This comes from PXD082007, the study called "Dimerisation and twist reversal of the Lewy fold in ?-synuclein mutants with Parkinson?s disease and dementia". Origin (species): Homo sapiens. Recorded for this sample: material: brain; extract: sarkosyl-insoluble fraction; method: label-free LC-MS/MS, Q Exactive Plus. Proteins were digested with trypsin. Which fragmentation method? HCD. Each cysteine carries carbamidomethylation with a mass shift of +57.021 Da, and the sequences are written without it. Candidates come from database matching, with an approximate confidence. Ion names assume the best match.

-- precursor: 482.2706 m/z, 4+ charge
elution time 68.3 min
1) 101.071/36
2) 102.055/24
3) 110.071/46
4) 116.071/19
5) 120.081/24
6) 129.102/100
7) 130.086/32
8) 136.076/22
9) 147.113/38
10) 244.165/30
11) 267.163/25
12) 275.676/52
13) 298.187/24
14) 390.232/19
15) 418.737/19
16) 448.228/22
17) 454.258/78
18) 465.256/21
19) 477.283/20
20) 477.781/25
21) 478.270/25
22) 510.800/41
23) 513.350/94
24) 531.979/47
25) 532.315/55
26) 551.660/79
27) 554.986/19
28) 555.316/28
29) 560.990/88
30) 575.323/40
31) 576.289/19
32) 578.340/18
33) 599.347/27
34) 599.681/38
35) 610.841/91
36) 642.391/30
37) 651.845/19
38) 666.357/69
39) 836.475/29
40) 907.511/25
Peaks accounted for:
101.071  Imm-Q
102.055  Imm-E
110.071  Imm-H
129.102  y1-18
130.086  y1-17
147.113  y1
390.232  y6^2
418.737  y7^2
448.228  b4-17
454.258  y8^2
465.256  b4
510.800  y9^2
513.350  y4
575.323  y10^2
578.340  b5
610.841  y11^2
642.391  y5
666.357  y12-17^2
836.475  y7
907.511  y8
Top hit: KHQALQAEIAGHEPRIK (prob. 99%)
Theoretical neutral mass: 1925.0595 Da | Explained intensity: 56% | Backbone bonds with an ion: 11 of 16 | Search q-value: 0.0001 | Source protein: Spectrin alpha chain, non-erythrocytic 1 (SPTAN1, Q13813) | Position in protein: 825-841 | Precursor neutral mass: 1925.053 Da | Stretches of unproven order: K1-A4, P14-I16